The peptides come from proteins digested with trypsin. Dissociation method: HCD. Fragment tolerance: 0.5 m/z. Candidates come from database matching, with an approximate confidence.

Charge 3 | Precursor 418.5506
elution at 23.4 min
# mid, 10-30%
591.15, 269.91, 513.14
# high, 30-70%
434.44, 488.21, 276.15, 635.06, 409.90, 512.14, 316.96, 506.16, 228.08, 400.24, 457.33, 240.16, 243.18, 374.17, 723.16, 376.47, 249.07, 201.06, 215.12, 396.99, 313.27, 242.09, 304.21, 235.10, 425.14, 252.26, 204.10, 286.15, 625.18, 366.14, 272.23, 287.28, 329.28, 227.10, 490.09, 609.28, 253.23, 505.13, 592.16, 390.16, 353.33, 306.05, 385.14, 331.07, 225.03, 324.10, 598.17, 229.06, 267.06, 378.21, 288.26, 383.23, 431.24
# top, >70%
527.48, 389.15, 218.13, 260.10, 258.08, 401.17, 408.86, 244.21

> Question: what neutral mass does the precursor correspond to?
Subtract 1.00728 from the m/z and multiply the result by 3: 1252.630 Da.

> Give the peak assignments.
ion	m/z
b2	201.06
b3	258.08
y2	276.15
y3	389.15
y3 iso1	390.16
y7^2+	434.44
y4	488.21
y9^2+	527.48

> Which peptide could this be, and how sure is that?
EAGEHEIVIEK
Estimated confidence: highly likely, 95%
Runners-up: none in contention